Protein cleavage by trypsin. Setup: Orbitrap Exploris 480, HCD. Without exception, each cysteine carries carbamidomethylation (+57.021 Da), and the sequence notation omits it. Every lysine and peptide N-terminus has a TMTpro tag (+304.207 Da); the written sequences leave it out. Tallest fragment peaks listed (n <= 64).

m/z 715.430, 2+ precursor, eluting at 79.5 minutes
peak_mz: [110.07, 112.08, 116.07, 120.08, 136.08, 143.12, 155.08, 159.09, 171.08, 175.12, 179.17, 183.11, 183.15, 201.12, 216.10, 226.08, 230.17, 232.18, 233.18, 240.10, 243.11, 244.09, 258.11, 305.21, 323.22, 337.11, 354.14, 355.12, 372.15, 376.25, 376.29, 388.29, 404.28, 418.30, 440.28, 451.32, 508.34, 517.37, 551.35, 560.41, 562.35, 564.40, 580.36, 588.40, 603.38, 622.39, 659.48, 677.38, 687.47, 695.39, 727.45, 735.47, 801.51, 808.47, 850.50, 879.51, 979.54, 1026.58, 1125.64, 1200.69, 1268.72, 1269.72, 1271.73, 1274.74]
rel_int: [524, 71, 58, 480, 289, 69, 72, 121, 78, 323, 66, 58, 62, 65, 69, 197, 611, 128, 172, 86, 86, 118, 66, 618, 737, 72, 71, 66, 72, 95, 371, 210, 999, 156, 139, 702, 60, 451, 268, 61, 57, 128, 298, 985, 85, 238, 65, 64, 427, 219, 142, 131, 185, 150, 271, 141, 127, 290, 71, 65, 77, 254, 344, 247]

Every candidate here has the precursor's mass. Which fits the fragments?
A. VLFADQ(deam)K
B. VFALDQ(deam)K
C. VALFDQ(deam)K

Answer: B
The b and y ions that match come to 9 for A, 12 for B and 9 for C.

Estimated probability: 99%
Peak identities: F immonium = 120.08, tag ion = 305.21, a1 = 376.29, b1 = 404.28, y1 = 451.32, b2 = 551.35, y2-H2O = 562.35, y2 = 580.36, b3 = 622.39, y3-H2O = 677.38, y3 = 695.39, b4 = 735.47, y4 = 808.47, b5 = 850.50, y5 = 879.51, b6 = 979.54, y6 = 1026.58